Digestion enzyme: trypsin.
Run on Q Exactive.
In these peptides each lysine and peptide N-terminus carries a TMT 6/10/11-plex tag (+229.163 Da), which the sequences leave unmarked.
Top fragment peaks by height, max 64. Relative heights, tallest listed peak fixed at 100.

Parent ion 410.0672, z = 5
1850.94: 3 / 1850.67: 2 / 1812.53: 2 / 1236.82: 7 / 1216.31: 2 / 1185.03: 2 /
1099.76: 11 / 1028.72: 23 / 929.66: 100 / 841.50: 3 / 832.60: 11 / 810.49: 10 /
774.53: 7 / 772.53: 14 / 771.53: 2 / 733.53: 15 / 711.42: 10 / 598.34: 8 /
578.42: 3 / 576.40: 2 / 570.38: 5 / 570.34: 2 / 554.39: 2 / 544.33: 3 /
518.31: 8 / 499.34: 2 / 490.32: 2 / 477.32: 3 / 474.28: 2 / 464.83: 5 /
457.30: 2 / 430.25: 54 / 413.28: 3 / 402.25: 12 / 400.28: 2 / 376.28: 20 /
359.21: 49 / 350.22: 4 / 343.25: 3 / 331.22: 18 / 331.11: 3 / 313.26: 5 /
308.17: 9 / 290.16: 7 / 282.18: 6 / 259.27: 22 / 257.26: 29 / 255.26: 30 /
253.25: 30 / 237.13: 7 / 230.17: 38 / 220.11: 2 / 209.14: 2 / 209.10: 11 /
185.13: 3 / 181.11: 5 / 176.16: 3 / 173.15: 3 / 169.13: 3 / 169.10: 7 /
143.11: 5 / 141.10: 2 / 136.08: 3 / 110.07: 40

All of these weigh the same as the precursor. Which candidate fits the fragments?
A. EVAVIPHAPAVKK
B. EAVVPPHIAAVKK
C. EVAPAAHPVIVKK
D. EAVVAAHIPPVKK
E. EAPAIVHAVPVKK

E (EAPAIVHAVPVKK).

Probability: 99%
Annotation: 110.07 [immonium H] | 141.10 [internal AP-CO] | 169.10 [internal AP] | 181.11 [internal HA-CO] | 185.13 [internal AI] | 209.10 [internal HA] | 209.14 [internal VH-CO] | 230.17 [cleaved tag] | 237.13 [internal VH] | 282.18 [internal PAI] | 308.17 [internal VHA] | 331.22 [a1] | 350.22 [internal IVH] | 359.21 [b1] | 376.28 [y1] | 402.25 [a2] | 430.25 [b2] | 474.28 [b7++] | 518.31 [internal PAIVH] | 554.39 [internal PVK] | 570.34 [a4] | 598.34 [b4] | 711.42 [b5] | 733.53 [y2] | 810.49 [b6] | 832.60 [y3] | 929.66 [y4] | 1028.72 [y5] | 1099.76 [y6] | 1236.82 [y7]